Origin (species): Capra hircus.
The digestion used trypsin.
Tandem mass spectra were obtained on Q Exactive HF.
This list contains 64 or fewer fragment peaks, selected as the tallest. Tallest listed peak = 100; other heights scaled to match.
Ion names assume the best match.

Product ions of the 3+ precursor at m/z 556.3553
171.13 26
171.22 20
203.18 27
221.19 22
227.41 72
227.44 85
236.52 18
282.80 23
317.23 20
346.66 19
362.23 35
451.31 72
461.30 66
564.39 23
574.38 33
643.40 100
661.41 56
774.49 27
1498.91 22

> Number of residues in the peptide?
Residue count: 10.

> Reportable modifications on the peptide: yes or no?
Yes, the peptide is modified: an iTRAQ 8-plex tag on the N-terminus and an iTRAQ 8-plex tag on K10.

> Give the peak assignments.
451.31 -> y1+, 564.39 -> y2+, 362.23 -> b1+, 461.30 -> b2+, 574.38 -> b3+, 661.41 -> b4+, 774.49 -> b5+, 643.40 -> b4-H2O+

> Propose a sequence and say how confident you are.
#1 (itraq8)-GVLSLIDTLK(itraq8) (prob. 0.99)

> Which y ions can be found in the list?
y1 and y2.

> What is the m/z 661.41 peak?
At m/z 661.41 the ion is b4+, which denotes the first 4 residues (GVLS), charge 1+.